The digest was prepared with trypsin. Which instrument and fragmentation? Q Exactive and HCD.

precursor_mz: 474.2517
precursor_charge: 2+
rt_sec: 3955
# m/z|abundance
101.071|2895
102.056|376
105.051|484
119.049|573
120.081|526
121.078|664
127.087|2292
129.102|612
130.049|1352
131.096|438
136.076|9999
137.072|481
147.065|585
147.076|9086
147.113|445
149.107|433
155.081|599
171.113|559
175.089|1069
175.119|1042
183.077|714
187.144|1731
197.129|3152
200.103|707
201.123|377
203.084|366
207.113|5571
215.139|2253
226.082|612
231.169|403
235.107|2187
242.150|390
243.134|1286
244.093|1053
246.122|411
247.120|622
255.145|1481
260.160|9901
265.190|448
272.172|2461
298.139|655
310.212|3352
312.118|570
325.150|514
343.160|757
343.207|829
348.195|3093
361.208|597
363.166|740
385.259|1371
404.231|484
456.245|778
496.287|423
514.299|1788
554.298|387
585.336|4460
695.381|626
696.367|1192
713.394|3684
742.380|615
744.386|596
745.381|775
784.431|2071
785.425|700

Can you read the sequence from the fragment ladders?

Precursor neutral mass is 946.489 Da (m/z 474.2517, charge state 2+).

y series, read from the C-terminus, beginning at water plus a proton (19.018):
y1 175.119: +156.101 = R
y2 272.172: +97.053 = P
y3 385.259: +113.087 = L/I
y4 514.299: +129.040 = E
y5 585.336: +71.037 = A
y6 713.394: +128.058 = Q
y7 784.431: +71.037 = A
Whole peptide (MH+) minus the last y ion: 163.07 = Y

Start at 1.007 (a proton) and follow the b series from the N-terminus:
b2 235.107: +234.100 = a gap (could be A + Y, or F + S, or H + P, in either order)
b3 363.166: +128.059 = Q

YAQAELPR matches; calculated mass 946.487 Da. Caveat: nothing in these steps tells L from I.

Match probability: 99%
Peak identities: 136.08 (imm. Y) | 207.11 (a2) | 585.34 (y5) | 713.39 (y6) | 348.20 (y6-H2O++) | 101.07 (imm. Q) | 272.17 (y2) | 215.14 (EL-CO internal) | 235.11 (b2) | 784.43 (y7) | 514.30 (y4) | 255.15 (y2-NH3) | 385.26 (y3) | 243.13 (EL internal) | 696.37 (y6-NH3) | 175.12 (y1) | 363.17 (b3) | 200.10 (AQ internal) | 695.38 (y6-H2O) | 496.29 (y4-H2O) | 102.06 (imm. E)